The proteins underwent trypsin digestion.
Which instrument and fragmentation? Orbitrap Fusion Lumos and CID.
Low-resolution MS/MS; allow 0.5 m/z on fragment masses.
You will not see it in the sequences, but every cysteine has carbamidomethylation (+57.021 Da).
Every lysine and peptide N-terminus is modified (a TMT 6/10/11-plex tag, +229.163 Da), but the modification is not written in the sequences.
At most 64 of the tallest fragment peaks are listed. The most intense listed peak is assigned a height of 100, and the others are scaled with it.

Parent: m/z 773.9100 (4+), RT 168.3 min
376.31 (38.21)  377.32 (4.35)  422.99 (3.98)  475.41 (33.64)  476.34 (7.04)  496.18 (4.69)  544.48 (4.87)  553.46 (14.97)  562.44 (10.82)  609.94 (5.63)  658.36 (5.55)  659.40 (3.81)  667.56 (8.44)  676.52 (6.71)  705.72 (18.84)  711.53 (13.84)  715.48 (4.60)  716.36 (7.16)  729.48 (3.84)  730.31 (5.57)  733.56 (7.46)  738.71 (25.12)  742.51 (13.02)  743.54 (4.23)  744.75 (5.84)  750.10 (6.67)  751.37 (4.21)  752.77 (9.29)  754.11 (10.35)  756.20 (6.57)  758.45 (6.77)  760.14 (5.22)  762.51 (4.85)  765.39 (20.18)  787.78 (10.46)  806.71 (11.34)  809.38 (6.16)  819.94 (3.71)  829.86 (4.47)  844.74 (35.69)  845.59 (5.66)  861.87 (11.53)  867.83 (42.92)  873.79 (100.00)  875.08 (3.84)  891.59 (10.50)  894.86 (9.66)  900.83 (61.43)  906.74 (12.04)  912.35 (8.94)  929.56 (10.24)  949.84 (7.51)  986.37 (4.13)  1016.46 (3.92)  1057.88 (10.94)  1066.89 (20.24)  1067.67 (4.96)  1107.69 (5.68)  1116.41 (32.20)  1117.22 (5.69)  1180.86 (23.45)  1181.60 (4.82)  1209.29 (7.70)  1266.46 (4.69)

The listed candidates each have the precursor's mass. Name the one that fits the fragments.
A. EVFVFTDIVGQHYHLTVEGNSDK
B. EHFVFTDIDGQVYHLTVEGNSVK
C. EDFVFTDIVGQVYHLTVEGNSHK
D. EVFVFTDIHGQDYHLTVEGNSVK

B (EHFVFTDIDGQVYHLTVEGNSVK).

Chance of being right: 99%
What each peak is:
873.79  b21(3+)
376.31  y1
844.74  b20(3+)
475.41  y2
1116.41  b17(2+)
738.71  y11(2+)
1180.86  b18(2+)
1066.89  b16(2+)
553.46  b7(2+)
711.53  b16(3+)
742.51  b4
806.71  b19(3+)
562.44  y3
787.78  b18(3+) or y12(2+)
912.35  y22(3+)
667.56  b9(2+)
1209.29  b19(2+)
733.56  y5
476.34  y2 M+1
676.52  y4
809.38  b12(2+)
609.94  b8(2+)
760.14  b11(2+)
1266.46  b20(2+)
715.48  y5-H2O
377.32  y1 M+1
743.54  b4 M+1